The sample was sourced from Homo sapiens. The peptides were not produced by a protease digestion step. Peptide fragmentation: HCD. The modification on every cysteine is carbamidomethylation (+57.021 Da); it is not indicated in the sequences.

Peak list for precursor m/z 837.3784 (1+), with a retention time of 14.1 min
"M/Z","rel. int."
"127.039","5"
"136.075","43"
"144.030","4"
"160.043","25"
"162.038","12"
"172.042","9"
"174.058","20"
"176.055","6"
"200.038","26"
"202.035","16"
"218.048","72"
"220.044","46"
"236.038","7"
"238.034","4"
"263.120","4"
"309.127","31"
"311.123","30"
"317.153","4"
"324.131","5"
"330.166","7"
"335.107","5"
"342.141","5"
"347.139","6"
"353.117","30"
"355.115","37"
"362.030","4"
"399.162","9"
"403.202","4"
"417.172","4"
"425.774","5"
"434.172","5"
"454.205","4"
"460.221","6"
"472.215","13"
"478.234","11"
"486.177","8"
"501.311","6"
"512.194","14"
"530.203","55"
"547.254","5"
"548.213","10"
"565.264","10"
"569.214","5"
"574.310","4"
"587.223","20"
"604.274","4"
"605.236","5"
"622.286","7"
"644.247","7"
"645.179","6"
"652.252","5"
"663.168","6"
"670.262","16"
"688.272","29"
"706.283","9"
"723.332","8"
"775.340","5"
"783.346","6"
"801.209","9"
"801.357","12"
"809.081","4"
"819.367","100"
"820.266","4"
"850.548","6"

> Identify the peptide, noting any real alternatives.
GGTGSGMGTL
Conf.: 99%
Other candidates: none

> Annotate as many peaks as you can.
- b5-H2O, 342.141
- internal-GMGT, 347.139
- b6-H2O, 399.162
- y4-H2O, 403.202
- b6, 417.172
- y5-H2O, 460.221
- y5, 478.234
- b7-H2O, 530.203
- y6-H2O, 547.254
- b7, 548.213
- y6, 565.264
- b8-H2O, 587.223
- y7-H2O, 604.274
- b8, 605.236
- y7, 622.286
- b9-H2O, 688.272
- b9, 706.283
- y8, 723.332
- precursor-H2O, 819.367

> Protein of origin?
Tubulin beta-3 chain (TUBB3, Q13509), residues 141 to 150; the same sequence is also encoded elsewhere (other genes: 9).